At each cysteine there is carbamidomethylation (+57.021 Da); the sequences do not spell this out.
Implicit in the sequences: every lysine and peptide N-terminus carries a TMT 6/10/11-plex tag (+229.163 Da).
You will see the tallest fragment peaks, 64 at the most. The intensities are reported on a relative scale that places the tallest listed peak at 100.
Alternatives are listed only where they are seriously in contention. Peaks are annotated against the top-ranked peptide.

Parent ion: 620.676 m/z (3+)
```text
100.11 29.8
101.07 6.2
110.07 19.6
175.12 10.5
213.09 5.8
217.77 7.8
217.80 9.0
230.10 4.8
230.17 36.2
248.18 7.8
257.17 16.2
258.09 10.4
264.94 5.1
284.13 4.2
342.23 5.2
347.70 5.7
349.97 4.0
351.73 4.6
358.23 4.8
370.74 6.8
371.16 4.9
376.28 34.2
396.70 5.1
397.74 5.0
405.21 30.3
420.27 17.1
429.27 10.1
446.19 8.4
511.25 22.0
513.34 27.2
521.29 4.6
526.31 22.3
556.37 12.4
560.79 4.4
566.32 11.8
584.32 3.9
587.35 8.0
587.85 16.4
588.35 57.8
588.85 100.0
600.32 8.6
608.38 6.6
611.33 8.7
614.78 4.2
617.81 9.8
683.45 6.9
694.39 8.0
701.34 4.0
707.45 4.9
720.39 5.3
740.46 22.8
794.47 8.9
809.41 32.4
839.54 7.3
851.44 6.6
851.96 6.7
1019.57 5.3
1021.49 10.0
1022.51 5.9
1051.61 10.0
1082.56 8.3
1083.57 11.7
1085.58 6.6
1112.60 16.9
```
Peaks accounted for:
y1 376.28
y2 513.34
y2++ 257.17
y4 683.45
y4++ 342.23
y5 740.46
y5++ 370.74
y6 839.54
y6++ 420.27
y8 1051.61
y8++ 526.31
b2 429.27
b3 566.32
b4 694.39
b4++ 347.70
b5 809.41
b5++ 405.21
b7 1021.49
b7++ 511.25
b8++ 560.79
b10++ 617.81
b5-NH3++ 396.70
int(DP) 213.09
Q immonium 101.07
H immonium 110.07
intact tag 230.17
Candidate: AQHQDPDVGGLHK
Match confidence: almost certain, 99%
Calculated mass: 1859.0055 Da
Backbone bonds with an ion: 10 of 12
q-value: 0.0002
Protein match: DnaJ heat shock protein family (Hsp40) member B2 (Dnajb2, A0A8I6A3U5)
Order taken from the database: A1-Q2, P6-D7

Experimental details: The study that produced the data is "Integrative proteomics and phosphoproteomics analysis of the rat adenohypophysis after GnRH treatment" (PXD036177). Organism of origin: Rattus norvegicus. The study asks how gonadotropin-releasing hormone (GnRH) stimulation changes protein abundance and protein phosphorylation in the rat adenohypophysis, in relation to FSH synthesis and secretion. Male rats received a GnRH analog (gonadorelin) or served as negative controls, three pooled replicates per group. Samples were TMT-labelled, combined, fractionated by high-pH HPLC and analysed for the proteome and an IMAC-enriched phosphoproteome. Recorded for this sample: material: adenohypophysis; multiplexed conditions: negative control and GnRH (gonadorelin) treated. The peptides result from digestion with trypsin. Spectra were recorded on Q Exactive HF using HCD fragmentation.